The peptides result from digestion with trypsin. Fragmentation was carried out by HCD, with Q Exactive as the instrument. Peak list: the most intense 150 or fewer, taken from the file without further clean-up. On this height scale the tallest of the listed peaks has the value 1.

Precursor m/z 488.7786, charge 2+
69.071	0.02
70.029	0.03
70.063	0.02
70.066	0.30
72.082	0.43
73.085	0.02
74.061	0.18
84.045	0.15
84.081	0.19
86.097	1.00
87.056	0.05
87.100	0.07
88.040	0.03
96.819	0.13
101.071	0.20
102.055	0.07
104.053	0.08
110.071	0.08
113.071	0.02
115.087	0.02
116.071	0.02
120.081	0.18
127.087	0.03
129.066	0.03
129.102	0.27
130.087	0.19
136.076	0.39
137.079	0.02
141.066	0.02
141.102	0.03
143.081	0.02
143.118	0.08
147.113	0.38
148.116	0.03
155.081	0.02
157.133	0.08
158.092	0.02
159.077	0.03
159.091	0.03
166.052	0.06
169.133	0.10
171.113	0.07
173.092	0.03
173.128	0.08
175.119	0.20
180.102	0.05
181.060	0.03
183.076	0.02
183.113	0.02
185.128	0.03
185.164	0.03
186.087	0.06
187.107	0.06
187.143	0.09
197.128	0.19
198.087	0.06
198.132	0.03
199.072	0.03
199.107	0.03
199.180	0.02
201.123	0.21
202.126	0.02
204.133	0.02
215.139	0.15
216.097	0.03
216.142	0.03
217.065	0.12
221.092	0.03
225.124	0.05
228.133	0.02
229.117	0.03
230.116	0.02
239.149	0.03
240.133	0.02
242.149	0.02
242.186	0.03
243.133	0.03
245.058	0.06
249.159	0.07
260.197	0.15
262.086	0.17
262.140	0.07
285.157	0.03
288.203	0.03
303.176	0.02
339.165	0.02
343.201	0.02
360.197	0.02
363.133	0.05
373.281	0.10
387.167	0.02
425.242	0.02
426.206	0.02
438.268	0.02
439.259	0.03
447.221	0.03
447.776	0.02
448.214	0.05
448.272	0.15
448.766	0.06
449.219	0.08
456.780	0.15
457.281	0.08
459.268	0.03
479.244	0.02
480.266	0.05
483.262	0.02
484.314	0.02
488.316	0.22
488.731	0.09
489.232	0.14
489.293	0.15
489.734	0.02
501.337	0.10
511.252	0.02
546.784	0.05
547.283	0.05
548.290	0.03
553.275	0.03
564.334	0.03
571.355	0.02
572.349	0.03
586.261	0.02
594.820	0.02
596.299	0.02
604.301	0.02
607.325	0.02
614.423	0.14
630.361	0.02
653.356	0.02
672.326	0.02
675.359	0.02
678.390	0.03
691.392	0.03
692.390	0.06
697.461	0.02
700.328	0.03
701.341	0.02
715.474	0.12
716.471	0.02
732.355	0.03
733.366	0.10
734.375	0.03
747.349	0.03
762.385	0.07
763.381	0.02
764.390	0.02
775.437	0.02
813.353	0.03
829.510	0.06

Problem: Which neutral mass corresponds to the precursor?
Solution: Evaluating 2 × (m/z − 1.00728) gives 975.543 Da.

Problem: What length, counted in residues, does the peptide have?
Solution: Residue count: 8.

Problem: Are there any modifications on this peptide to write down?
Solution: Yes. Modification list: oxidation on M1.

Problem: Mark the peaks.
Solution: 147.113: y1; 260.197: y2; 373.281: y3; 501.337: y4; 614.423: y5; 715.474: y6; 829.510: y7; 262.086: b2; 363.133: b3; 129.102: y1-H2O; 130.087: y1-NH3; 242.186: y2-H2O; 484.314: y4-NH3; 697.461: y6-H2O; 198.087: b2-CH4SO; 245.058: b2-NH3; 586.261: b5-H2O; 700.328: b6-NH3; 456.780: parent-CH4SO 2+; 480.266: parent-NH3 2+; 74.061: Imm-T; 84.045: Imm-Q-NH3; 84.081: Imm-K-NH3; 86.097: Imm-L/I; 87.056: Imm-N; 101.071: Imm-Q; 104.053: Imm-M; 87.100: Imm-L/I isotope; 148.116: y1 isotope; 457.281: parent-CH4SO 2+ isotope; 716.471: y6 isotope

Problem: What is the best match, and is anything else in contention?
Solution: M[Oxidation]NTLQLIK - 99%

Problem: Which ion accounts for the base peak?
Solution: m/z 86.097, ion Imm-L/I, the immonium ion of leucine or isoleucine.

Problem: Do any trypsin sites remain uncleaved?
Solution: No site was missed.